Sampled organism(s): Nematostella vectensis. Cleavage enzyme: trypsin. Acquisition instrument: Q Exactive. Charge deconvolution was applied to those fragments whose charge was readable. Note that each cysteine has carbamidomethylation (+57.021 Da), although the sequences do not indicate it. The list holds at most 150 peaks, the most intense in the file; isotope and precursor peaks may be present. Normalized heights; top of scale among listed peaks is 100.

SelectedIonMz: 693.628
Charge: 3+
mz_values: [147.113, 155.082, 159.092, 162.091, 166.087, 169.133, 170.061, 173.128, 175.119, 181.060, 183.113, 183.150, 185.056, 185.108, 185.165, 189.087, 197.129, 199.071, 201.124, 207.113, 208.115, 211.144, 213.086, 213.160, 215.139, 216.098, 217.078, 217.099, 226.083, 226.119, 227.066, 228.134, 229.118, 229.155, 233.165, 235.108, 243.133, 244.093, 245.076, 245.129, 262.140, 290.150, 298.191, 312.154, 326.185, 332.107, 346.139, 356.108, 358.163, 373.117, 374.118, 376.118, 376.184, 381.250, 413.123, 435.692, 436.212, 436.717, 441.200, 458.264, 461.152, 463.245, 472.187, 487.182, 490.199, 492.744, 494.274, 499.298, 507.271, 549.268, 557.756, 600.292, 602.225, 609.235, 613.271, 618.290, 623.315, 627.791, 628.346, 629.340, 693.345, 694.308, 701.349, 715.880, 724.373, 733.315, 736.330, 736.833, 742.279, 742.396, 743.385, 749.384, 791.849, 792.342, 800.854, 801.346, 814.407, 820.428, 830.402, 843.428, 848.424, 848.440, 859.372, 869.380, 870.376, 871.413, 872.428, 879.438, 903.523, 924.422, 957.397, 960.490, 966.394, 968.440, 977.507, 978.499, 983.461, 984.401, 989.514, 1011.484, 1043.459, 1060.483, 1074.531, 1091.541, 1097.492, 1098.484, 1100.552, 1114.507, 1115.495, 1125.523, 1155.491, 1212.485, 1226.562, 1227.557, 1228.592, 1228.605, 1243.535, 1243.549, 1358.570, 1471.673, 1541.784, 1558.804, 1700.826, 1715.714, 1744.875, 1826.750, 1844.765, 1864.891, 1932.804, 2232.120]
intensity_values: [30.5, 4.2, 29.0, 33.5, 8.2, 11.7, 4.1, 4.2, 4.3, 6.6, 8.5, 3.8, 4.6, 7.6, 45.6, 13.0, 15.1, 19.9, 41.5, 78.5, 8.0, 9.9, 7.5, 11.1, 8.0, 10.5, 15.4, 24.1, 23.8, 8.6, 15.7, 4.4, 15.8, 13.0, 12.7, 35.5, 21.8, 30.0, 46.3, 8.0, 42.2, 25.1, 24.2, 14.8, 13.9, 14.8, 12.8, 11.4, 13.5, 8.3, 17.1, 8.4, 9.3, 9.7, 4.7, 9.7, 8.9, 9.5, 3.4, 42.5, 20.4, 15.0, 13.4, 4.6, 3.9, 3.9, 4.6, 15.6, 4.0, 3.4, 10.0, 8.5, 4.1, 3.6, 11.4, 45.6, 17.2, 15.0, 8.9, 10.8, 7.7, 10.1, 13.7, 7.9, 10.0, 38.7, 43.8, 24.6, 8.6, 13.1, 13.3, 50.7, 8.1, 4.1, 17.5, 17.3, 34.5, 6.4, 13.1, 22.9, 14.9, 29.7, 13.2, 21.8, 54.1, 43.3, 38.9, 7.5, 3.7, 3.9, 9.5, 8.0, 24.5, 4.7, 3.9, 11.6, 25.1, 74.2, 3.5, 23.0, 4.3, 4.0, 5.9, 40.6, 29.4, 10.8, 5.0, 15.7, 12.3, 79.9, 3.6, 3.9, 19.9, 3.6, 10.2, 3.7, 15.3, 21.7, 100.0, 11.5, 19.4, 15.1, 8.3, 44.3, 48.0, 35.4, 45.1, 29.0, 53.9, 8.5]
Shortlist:
- FSEDEIDEMLHDCPVDK (very high, 99%)
PTMs: only the fixed ones; Cleavages seen: 15 of 16; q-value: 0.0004; Protein match: EF-hand domain-containing protein (NEMVEDRAFT_v1g163008, A7RUX1); Neutral mass: 2077.862 Da; Stretches of unproven order: P14-V15
Interpreted peaks:
147.11	y1
207.11	a2
208.12	a2 13C
217.10	b2-H2O
235.11	b2
262.14	y2
312.15	internal PVD
332.11	internal SED
346.14	b3-H2O
356.11	internal EDE-H2O
358.16	internal DEI
373.12	internal DCP
374.12	internal EDE
376.12	internal DEM
413.12	internal HDC
435.69	y7²⁺
458.26	y4
461.15	internal SEDE
472.19	internal DCPV
557.76	y9²⁺
613.27	y10-H2O²⁺
618.29	y5
733.32	y6
736.33	y12²⁺
736.83	y12²⁺ 13C
791.85	y13-H2O²⁺
800.85	y13²⁺
870.38	y7
957.40	y16-H2O²⁺
966.39	y16²⁺
983.46	y8
1114.51	y9
1243.55	y10
1358.57	y11
1715.71	y14
1826.75	y15-H2O
1844.77	y15